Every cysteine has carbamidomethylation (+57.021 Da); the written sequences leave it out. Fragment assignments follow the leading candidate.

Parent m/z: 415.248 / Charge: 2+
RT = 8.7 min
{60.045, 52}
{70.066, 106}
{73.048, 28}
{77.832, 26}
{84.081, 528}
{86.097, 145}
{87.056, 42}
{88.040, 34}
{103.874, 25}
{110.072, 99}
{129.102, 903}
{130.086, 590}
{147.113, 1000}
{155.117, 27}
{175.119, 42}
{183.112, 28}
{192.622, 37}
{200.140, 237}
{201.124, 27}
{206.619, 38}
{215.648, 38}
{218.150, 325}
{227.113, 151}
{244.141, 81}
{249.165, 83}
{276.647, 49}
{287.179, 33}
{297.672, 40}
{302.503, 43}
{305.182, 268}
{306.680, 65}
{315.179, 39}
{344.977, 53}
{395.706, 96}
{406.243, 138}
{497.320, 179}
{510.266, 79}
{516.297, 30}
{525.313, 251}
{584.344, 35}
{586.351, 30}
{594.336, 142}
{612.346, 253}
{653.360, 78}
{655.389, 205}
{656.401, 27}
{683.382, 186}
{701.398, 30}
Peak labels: a1 at 60.045; P immonium at 70.066; K-17 immonium at 84.081; L/I immonium at 86.097; y1-18 at 129.102; y1-17 at 130.086; y1 at 147.113; y2-18 at 200.140; y2-17 at 201.124; b4(2+) at 206.619; y2 at 218.150; b2-17 at 227.113; b2 at 244.141; a3 at 287.179; b6-18(2+) at 297.672; y3 at 305.182; b6(2+) at 306.680; b3 at 315.179; prec-18(2+) at 406.243; a5 at 497.320; b5 at 525.313; y6 at 586.351; b6-18 at 594.336; b6 at 612.346; a7 at 655.389; b7 at 683.382
Best candidate: SRAPISAK
Estimated probability: 99%
Modifications: none; Elemental formula: C35H64N12O11; Cleavages seen: 6 of 7; Neutral mass: 828.481 Da

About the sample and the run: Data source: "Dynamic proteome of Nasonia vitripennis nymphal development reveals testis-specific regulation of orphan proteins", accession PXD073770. Source organism: Nasonia vitripennis. Digestion: trypsin. The data come from Q Exactive HF.